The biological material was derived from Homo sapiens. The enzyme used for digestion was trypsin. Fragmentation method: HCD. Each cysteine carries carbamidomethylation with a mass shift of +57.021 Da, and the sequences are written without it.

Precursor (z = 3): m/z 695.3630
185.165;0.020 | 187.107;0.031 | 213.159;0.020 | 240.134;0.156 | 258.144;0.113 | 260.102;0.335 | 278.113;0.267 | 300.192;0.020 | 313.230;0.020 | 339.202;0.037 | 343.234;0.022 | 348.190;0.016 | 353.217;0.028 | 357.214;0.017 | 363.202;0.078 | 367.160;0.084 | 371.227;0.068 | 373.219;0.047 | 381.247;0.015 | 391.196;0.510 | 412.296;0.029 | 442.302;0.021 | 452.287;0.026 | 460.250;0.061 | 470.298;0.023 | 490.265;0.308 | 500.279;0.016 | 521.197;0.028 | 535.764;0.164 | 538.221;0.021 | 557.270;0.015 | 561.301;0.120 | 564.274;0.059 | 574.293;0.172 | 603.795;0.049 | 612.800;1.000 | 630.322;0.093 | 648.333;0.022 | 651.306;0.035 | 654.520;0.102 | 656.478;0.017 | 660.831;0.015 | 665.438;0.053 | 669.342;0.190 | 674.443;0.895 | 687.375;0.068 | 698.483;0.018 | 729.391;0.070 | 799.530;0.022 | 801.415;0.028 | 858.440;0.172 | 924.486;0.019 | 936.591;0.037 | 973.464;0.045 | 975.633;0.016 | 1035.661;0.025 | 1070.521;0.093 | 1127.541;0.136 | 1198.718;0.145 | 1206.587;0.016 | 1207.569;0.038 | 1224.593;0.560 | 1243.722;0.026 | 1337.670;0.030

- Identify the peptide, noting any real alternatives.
  [+43.0058]-SFLVASVLPGPDGNINSPTR, probability 0.99

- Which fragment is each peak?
  373.219  y3
460.250  y4
574.293  y5
687.375  y6
801.415  y7
858.440  y8
973.464  y9
1070.521  y10
535.764  y10²⁺
1127.541  y11
564.274  y11²⁺
1224.593  y12
612.800  y12²⁺
1337.670  y13
669.342  y13²⁺
278.113  b2
391.196  b3
490.265  b4
561.301  b5
648.333  b6
557.270  y5-NH3
1206.587  y12-H2O
1207.569  y12-NH3
603.795  y12-H2O²⁺
660.831  y13-NH3²⁺
260.102  b2-H2O
630.322  b6-H2O
729.391  b7-H2O
363.202  a3
185.165  internal LV-CO
187.107  internal SV
213.159  internal LV
240.134  internal VAS-H2O
258.144  internal VAS
300.192  internal SVL
357.214  internal VASV
367.160  internal PGPD
371.227  internal LVAS
538.221  internal PGPDGN

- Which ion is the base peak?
  The peak at m/z 612.800 is the ion y12²⁺, which here means the last 12 residues (PGPDGNINSPTR), charge 2+.

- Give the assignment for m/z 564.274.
  The ion at m/z 564.274 is y11²⁺, corresponding to the last 11 residues (GPDGNINSPTR), charge 2+.